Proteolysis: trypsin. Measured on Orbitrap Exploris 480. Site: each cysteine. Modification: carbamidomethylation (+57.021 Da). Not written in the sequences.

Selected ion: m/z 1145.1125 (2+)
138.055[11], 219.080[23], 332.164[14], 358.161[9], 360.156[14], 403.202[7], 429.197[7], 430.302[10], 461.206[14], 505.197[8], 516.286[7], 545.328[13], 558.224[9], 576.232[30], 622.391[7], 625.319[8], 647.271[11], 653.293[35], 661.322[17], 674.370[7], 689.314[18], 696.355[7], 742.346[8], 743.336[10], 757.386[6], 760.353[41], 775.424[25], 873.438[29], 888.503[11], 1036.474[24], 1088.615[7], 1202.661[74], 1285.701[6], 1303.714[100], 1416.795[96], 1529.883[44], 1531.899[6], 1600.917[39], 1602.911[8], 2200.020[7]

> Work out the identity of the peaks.
m/z 1303.71: y13
m/z 1416.80: y14
m/z 1202.66: y12
m/z 1529.88: y15
m/z 760.35: b7
m/z 1600.92: y16
m/z 576.23: b5
m/z 873.44: b8
m/z 775.42: y7
m/z 219.08: b2
m/z 689.31: b6
m/z 661.32: a6
m/z 461.21: b4
m/z 332.16: b3
m/z 545.33: y5
m/z 888.50: y8
m/z 430.30: y4
m/z 358.16: int(LED)
m/z 558.22: b5-H2O
m/z 742.35: b7-H2O
m/z 505.20: int(M[+15.9949]LED)
m/z 625.32: b6-CH4SO
m/z 696.36: b7-CH4SO
m/z 674.37: y6
m/z 1088.62: y10
m/z 429.20: int(EDIA)
m/z 1285.70: y13-H2O

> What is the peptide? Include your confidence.
AM[+15.9949]LEDIAILTGGTVITEDLGLK - 0.99

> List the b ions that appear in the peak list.
b2, b3, b4, b5, b6, b7 and b8.